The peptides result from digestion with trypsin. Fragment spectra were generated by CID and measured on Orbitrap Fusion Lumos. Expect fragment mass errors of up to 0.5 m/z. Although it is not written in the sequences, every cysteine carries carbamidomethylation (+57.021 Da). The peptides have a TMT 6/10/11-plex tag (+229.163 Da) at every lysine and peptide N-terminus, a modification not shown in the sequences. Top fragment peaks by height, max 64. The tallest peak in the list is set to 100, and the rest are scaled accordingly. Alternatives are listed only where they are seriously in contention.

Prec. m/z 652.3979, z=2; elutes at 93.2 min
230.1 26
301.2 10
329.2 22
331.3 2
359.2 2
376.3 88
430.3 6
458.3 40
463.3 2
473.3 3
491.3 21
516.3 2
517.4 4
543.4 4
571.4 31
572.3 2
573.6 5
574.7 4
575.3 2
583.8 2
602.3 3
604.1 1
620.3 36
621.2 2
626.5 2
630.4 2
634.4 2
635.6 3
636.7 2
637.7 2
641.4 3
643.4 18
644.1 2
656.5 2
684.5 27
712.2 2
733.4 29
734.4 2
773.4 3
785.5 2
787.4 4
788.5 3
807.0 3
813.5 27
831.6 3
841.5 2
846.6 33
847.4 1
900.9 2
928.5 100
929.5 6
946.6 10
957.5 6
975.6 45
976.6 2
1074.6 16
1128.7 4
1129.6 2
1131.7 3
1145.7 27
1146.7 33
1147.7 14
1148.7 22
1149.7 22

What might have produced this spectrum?
VELIEDK
Estimated confidence: 0.99
Next best: nothing close

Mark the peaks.
928.5 b6+; 376.3 y1+; 975.6 y6+; 458.3 b2+; 620.3 y3+; 846.6 y5+; 571.4 b3+; 733.4 y4+; 813.5 b5+; 684.5 b4+; 329.2 b1+; 491.3 y2+; 643.4 parent-H2O++; 301.2 a1+; 430.3 a2+; 929.5 b6+ isotope; 957.5 y6-H2O+; 543.4 a3+; 473.3 y2-H2O+; 602.3 y3-H2O+; 976.6 y6+ isotope; 621.2 y3+ isotope; 572.3 b3+ isotope; 734.4 y4+ isotope; 847.4 y5+ isotope